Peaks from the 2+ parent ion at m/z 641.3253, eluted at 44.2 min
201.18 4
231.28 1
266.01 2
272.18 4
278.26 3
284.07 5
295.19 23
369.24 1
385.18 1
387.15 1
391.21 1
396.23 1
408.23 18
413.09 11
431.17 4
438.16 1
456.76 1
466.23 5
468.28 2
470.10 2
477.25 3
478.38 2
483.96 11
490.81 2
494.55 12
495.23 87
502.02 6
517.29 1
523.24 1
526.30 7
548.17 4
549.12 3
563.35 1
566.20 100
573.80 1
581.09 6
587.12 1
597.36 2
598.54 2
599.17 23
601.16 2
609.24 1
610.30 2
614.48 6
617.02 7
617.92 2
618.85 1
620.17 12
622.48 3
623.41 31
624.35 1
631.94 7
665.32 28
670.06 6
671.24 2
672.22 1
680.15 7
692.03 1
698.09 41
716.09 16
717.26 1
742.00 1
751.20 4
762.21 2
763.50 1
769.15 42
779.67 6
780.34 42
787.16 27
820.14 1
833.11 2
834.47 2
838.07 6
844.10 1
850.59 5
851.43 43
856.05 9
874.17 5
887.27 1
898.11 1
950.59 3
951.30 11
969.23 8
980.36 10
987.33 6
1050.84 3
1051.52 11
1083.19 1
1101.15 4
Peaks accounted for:
- 295.19: y2 +NR[Label:13C(6)]
- 408.23: y3 +L
- 495.23: y4 +S
- 566.20: y5 +A
- 665.32: y6 +V
- 780.34: y7 +D
- 851.43: y8 +A
- 980.36: y9 +E
- 490.81: y9^2
- 1051.52: y10 +A
- 526.30: y10^2
- 431.17: b4
- 502.02: b5 +A
- 617.02: b6 +D
- 716.09: b7 +V
- 787.16: b8 +A
- 874.17: b9 +S
- 987.33: b10 +L
- 477.25: y4-H2O
- 548.17: y5-H2O
- 284.07: b3-H2O
- 413.09: b4-H2O
- 483.96: b5-H2O
- 599.17: b6-H2O
- 698.09: b7-H2O
- 769.15: b8-H2O
- 969.23: b10-H2O
- 617.92: b6 13C
- 717.26: b7 13C
Candidate peptides:
#1 ETAEADVASLNR[Label:13C(6)] (confidence 99%)
Modifications: a heavy SILAC label on R12
Chemical formula: C45[13C]6H86N16O22
Theoretical neutral mass: 1280.6304 Da
Error: +4.4 ppm
Share of listed intensity explained: 74%
Protein's organism: Mus musculus
Neutral mass: 1280.636 Da
Residues the ladder does not order: E1-T2, N11-R12

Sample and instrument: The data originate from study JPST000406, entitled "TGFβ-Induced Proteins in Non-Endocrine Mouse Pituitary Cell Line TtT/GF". Sample source (organism): Mus musculus. Recorded for this sample: strain: TtT/GF; material: cultured cells; silac mix: vehicle (light) and SB431542 TGFβ receptor I inhibitor (heavy); fraction: fraction 1. Digest: trypsin. Spectra from LTQ Orbitrap. Expect fragment mass errors of up to 0.5 m/z.